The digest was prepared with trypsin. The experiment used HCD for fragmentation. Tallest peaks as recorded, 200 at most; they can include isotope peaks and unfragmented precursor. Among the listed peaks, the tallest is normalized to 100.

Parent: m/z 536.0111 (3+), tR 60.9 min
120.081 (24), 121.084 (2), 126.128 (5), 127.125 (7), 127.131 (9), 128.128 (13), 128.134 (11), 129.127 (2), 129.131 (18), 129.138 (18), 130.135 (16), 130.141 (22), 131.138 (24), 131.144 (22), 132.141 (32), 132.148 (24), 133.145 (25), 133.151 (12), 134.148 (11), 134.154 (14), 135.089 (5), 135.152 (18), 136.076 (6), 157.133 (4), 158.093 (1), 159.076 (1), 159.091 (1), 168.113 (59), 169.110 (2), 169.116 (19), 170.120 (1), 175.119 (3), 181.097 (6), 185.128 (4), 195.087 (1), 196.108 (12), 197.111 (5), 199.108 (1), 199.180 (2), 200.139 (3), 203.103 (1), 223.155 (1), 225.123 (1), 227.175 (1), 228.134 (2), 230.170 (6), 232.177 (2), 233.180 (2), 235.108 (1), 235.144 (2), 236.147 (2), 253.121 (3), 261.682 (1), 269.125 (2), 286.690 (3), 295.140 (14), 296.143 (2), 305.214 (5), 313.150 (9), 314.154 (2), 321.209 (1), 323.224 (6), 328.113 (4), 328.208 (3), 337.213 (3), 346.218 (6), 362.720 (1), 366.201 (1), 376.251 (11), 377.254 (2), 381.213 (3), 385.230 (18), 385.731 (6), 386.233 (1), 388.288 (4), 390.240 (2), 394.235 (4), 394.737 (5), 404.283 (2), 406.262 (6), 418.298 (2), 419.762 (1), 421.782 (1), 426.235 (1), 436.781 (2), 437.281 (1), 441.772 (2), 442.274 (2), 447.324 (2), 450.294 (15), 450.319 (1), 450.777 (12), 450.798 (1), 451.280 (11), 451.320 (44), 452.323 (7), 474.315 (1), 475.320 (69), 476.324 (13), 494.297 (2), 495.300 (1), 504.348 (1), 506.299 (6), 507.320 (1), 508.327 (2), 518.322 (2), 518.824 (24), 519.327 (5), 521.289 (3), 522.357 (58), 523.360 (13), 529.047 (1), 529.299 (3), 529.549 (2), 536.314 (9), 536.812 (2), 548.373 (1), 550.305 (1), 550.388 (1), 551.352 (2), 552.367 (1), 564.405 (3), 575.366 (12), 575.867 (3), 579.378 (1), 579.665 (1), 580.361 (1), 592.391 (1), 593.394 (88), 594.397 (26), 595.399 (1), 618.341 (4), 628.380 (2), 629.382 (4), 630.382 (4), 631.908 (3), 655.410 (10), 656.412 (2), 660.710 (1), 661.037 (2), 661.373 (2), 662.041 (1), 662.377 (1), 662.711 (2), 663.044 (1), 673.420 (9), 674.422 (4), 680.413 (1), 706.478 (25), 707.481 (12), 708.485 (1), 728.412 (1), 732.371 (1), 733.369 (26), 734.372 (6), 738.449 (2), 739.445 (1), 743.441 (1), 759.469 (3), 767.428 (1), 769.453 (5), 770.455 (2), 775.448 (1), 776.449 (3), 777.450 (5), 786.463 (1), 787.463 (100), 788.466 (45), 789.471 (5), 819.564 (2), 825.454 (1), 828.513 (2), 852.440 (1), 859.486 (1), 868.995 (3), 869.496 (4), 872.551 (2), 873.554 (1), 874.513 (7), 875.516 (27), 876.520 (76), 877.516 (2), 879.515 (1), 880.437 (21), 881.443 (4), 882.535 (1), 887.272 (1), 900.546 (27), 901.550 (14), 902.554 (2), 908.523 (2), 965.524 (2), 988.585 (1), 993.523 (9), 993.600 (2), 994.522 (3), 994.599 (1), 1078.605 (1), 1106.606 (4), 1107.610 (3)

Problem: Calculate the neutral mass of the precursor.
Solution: 1605.011 Da, from (m/z − 1.00728) × 3.

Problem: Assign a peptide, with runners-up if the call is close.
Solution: [+304.2071]-AVPTNIIAAK[+304.2071]
Reliability: very strong, 99%

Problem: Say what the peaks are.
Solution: 126.128 reporter, 127.125 reporter, 127.131 reporter, 128.128 reporter, 128.134 reporter, 129.127 reporter, 129.131 reporter, 129.138 reporter, 130.135 reporter, 130.141 reporter, 131.138 reporter, 131.144 reporter, 132.141 reporter, 132.148 reporter, 133.145 reporter, 133.151 reporter, 134.148 reporter, 134.154 reporter, 135.152 reporter, 157.133 internal IA-CO, 181.097 internal PT-H2O, 185.128 internal IA, 199.108 internal PT, 199.180 internal II-CO, 200.139 internal NI-CO, 227.175 internal II, 228.134 internal NI, 261.682 y2++, 295.140 internal PTN-H2O, 296.143 internal PTN-H2O isotope, 305.214 cleaved tag, 313.150 internal PTN, 314.154 internal PTN isotope, 376.251 b1, 377.254 b1 isotope, 426.235 internal PTNI, 447.324 a2, 451.320 y1, 452.323 y1 isotope, 475.320 b2, 476.324 b2 isotope, 504.348 y2-H2O, 522.357 y2, 523.360 y2 isotope, 593.394 y3, 594.397 y3 isotope, 595.399 y3 2nd isotope, 655.410 b4-H2O, 656.412 b4-H2O isotope, 673.420 b4, 674.422 b4 isotope, 706.478 y4, 707.481 y4 isotope, 708.485 y4 2nd isotope, 759.469 a5, 769.453 b5-H2O, 770.455 b5-H2O isotope, 787.463 b5, 788.466 b5 isotope, 789.471 b5 2nd isotope, 819.564 y5, 872.551 a6, 873.554 a6 isotope, 882.535 b6-H2O, 900.546 b6, 901.550 b6 isotope, 902.554 b6 2nd isotope

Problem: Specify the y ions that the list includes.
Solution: y1, y2, y3, y4 and y5.

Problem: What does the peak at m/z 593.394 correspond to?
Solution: The ion observed at m/z 593.394 is y3. It represents the last 3 residues (AAK), charge 1+.

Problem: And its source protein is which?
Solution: V-type proton ATPase subunit H (Atp6v1h, Q8BVE3), residues 13 to 22.

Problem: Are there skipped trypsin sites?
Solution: None.